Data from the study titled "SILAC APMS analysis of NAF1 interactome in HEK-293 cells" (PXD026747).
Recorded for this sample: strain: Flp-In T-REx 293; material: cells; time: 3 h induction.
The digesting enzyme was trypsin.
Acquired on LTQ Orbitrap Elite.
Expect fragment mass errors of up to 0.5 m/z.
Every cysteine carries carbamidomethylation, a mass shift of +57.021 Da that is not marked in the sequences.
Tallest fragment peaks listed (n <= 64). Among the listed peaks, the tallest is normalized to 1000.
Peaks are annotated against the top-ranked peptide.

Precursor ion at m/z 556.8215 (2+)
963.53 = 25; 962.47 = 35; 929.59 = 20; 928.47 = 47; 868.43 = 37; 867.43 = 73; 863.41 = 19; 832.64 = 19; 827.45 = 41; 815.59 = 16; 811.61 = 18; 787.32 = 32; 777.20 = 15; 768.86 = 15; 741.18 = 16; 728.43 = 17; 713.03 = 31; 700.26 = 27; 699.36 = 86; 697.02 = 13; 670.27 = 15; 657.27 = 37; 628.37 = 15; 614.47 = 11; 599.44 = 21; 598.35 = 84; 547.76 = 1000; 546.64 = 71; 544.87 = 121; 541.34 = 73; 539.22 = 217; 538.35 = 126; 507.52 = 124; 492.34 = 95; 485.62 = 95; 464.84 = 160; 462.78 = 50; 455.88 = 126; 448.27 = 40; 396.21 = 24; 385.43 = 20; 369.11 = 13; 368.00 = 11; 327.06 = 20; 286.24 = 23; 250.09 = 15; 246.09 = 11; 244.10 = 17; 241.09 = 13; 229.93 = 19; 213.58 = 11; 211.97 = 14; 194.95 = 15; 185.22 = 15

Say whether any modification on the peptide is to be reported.
Yes, report a SILAC label on K11.

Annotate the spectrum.
- 541.34: y5
- 598.35: y6 +G
- 699.36: y7 +T
- 827.45: y8 +Q
- 928.47: y9 +T
- 464.84: y9 2+
- 286.24: b3 +ALT
- 962.47: b10
- 455.88: y9-H2O 2+
- 396.21: b4-H2O
- 547.76: parent-H2O 2+
- 599.44: y6 iso1
- 700.26: y7 iso1
- 929.59: y9 iso1
- 963.53: b10 iso1

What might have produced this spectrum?
ALTQTGGPHVK(+4), probability 99%

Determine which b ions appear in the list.
b3 and b10.